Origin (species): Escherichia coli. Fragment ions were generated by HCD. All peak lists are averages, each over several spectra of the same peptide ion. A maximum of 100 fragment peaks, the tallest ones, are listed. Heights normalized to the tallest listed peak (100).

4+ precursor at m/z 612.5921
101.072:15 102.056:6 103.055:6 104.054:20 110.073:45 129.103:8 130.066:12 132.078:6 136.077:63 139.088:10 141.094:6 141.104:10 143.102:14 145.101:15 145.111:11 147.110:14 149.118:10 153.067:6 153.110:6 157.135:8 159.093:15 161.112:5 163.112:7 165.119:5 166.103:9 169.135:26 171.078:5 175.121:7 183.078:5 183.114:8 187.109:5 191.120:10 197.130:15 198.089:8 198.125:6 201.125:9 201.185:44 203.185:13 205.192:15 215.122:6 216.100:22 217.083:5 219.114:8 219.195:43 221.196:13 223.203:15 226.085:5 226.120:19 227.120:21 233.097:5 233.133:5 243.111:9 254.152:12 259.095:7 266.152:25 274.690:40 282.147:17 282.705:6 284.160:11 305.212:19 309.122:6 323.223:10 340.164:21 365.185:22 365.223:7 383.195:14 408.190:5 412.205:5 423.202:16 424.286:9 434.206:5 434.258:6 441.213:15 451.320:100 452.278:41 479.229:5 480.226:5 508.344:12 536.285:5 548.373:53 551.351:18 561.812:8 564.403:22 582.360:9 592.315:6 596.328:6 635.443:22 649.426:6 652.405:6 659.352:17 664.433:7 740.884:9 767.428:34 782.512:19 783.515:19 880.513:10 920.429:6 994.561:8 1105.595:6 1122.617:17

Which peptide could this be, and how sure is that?
1. [iTRAQ8plex]-FVTDLNQPVSVYMTPK[iTRAQ8plex] - 0.99

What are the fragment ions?
101.072 is Imm-Q, 104.054 is Imm-M, 136.077 is Imm-Y, 266.152 is int. PVS-H2O, 274.690 is y2++, 284.160 is int. PVS, 305.212 is intact tag, 340.164 is int. NQP, 424.286 is a1, 451.320 is y1, 452.278 is b1, 548.373 is y2, 551.351 is b2, 649.426 is y3, 652.405 is b3, 767.428 is b4, 880.513 is b5, 994.561 is b6, 1105.595 is b7-NH3, 1122.617 is b7

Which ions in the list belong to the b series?
b1, b2, b3, b4, b5, b6 and b7.

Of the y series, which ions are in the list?
y1, y2 and y3.

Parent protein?
Inosine-5'-monophosphate dehydrogenase (guaB, P0ADG7), residues 141 to 156.

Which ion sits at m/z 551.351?
m/z 551.351 represents b2, namely the first 2 residues (FV), charge 1+.